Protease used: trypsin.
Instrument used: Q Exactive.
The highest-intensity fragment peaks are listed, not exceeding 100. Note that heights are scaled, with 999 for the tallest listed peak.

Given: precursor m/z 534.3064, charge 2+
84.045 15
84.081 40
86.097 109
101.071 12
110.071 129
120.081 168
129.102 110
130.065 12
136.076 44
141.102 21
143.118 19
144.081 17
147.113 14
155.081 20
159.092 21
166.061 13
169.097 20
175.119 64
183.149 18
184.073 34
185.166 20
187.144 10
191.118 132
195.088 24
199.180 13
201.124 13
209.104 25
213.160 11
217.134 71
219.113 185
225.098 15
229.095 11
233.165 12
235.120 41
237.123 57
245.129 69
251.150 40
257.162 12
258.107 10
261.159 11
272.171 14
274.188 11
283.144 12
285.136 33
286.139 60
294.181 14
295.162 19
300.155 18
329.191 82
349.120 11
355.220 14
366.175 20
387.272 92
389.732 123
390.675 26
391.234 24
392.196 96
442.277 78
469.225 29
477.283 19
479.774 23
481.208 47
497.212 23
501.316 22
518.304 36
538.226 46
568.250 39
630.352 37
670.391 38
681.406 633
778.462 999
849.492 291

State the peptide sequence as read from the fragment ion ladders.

Precursor m/z 534.3064, charge 2+, neutral mass 1066.598 Da.

Beginning at water plus a proton (19.018), read the y ions from the C-terminus:
y1 175.119: +156.101 = R
y2 274.188: +99.069 = V
y3 387.272: +113.084 = L/I
y5 681.406: +294.134 = tentatively F + F
y6 778.462: +97.056 = P
y7 849.492: +71.030 = A
From: last y ion; to: whole peptide (MH+); difference: 218.11 = a gap, perhaps A + F

Result: [gap 218.11]AP[gap 294.134]LVR, incomplete where a mass is shown. I and L are not distinguished.

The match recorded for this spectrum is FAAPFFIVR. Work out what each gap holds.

FA accounts for the 218.11 gap (calc. 218.106).
FF accounts for the 294.134 gap (calc. 294.137).
Total: 1066.596 Da calculated, 1066.598 Da from the precursor.

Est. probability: 99%
Fragment matches:
778.462: y6
681.406: y5
849.492: y7
219.113: b2
120.081: immonium F
191.118: a2
389.732: y6++
86.097: immonium L/I
392.196: int PFF
387.272: y3
217.134: int PF-CO
245.129: int PF
175.119: y1
141.102: int AP-CO
169.097: int AP
185.166: int IV-CO
233.165: int FI-CO
257.162: y2-NH3
274.188: y2
261.159: int FI
213.160: int IV